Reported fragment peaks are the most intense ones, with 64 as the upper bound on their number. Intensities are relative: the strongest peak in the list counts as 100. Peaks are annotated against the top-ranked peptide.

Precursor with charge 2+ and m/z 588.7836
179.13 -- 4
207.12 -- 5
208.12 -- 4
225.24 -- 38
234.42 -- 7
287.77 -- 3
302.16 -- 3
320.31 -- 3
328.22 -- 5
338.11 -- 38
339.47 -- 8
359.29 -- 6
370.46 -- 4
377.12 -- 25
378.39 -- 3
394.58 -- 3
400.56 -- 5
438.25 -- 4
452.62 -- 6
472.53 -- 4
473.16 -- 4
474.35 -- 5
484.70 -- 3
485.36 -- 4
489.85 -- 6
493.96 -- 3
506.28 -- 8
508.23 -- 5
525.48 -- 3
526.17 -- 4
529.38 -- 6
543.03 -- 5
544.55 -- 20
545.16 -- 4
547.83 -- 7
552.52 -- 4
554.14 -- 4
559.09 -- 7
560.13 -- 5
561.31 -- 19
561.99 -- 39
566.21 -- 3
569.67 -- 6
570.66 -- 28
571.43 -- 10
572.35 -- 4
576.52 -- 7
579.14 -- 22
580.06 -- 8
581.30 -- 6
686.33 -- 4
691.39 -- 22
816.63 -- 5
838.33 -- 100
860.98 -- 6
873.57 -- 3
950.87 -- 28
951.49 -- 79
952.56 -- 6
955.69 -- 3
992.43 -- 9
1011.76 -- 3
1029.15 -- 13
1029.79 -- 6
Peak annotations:
- y3 +KTE, 377.12
- y4 +E, 506.28
- y8, 992.43
- y9-H2O^2, 544.55
Ranked matches:
#1 ALLEDEEKTE, 0.90
PTMs: none; Elemental formula: C49H81N11O22; Calculated monoisotopic mass: 1175.5558 Da; Share of listed intensity explained: 9%; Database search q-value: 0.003; Species: Trichococcus patagoniensis; Neutral mass: 1175.553 Da; Residues the ladder does not order: A1-L2, L3-E6, K8-E10

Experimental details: The origin of the sample is Trichococcus patagoniensis. Experimental condition: strain: DSM 18806T; material: cells; treatment: growth at 30 °C; extract: French press lysate, in-gel tryptic digest; fraction: gel slice c. Digested with trypsin. Mass spectrometer: LTQ Orbitrap. Fragmentation method: CID. Low-resolution MS/MS; allow 0.5 m/z on fragment masses.